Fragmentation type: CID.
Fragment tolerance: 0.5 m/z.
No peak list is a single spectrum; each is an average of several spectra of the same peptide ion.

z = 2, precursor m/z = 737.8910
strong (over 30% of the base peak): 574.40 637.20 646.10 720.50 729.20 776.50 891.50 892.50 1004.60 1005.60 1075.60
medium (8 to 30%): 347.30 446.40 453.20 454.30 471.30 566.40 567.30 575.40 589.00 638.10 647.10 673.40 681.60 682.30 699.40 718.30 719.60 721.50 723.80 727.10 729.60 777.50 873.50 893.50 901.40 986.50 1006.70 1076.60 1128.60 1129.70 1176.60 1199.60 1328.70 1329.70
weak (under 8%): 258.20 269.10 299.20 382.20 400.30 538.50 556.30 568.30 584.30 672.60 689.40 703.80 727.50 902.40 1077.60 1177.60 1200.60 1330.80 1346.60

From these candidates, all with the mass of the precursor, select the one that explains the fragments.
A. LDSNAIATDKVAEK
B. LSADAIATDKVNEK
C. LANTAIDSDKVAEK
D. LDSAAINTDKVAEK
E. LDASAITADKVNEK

The peptide is LANTAIDSDKVAEK (C). b and y ions matched: 9 for A, 6 for B, 22 for C, 10 for D and 6 for E.

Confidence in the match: 99%
Peak labels:
- y2-18, 258.20
- b3, 299.20
- y3, 347.30
- b4-18, 382.20
- b4, 400.30
- y4 or y8^2, 446.40
- b5-18, 453.20
- b5, 471.30
- y10^2, 538.50
- b6-18, 566.40
- b6-17, 567.30
- b6-17 13C, 568.30
- y5, 574.40
- y5 13C, 575.40
- b6, 584.30
- y11^2, 589.00
- y12^2, 646.10
- y13^2, 681.60
- b7-17, 682.30
- y6, 689.40
- b7, 699.40
- parent-18^2, 729.20
- y7, 776.50
- y7 13C, 777.50
- y8-18 or a9, 873.50
- y8, 891.50
- y8 13C, 892.50
- b9, 901.40
- b9 13C, 902.40
- y9-18, 986.50
- y9, 1004.60
- y9 13C, 1005.60
- y10, 1075.60
- y10 13C, 1076.60
- b11, 1128.60
- b11 13C, 1129.70
- y11, 1176.60
- y11 13C, 1177.60
- b12, 1199.60
- b12 13C, 1200.60
- b13, 1328.70
- b13 13C, 1329.70